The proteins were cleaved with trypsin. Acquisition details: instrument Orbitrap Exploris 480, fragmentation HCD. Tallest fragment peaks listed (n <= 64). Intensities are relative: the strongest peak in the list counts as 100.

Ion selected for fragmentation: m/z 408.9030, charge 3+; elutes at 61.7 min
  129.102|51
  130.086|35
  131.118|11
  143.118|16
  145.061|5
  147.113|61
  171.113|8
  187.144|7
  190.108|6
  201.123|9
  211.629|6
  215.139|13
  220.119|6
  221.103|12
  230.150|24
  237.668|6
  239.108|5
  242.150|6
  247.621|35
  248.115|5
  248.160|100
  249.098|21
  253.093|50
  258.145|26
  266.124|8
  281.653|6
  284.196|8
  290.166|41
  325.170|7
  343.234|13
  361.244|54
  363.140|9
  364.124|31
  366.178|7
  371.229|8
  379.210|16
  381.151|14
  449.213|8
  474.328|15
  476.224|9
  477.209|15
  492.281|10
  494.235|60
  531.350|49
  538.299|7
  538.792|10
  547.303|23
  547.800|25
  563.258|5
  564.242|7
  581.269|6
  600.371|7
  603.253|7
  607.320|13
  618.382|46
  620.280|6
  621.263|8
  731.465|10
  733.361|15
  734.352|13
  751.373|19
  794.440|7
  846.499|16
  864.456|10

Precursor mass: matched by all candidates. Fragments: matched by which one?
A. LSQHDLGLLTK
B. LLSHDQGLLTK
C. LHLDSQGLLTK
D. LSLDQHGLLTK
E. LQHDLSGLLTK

E, peptide LQHDLSGLLTK. Matched b and y ion counts: 10 for A, 8 for B, 8 for C, 9 for D and 18 for E.

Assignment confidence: firm
Assignments:
129.102 y1-H2O
130.086 y1-NH3
143.118 internal GL-CO
145.061 internal SG
147.113 y1
171.113 internal GL
187.144 internal LT-CO
190.108 b3(2+)
201.123 internal LS
215.139 internal LT
230.150 y2-H2O
237.668 y4(2+)
239.108 b4-NH3(2+)
242.150 b2
247.621 b4(2+)
248.160 y2
253.093 internal HD
258.145 internal LSG
266.124 internal QH
284.196 internal GLL
343.234 y3-H2O
361.244 y3
366.178 internal HDL
371.229 internal LSGL
379.210 b3
381.151 internal QHD
474.328 y4
476.224 b4-H2O
477.209 b4-NH3
492.281 y9(2+)
494.235 b4
531.350 y5
547.303 y10-H2O(2+)
547.800 y10-NH3(2+)
600.371 y6-H2O
607.320 b5
618.382 y6
731.465 y7
733.361 b7-H2O
734.352 b7-NH3
751.373 b7
846.499 y8
864.456 b8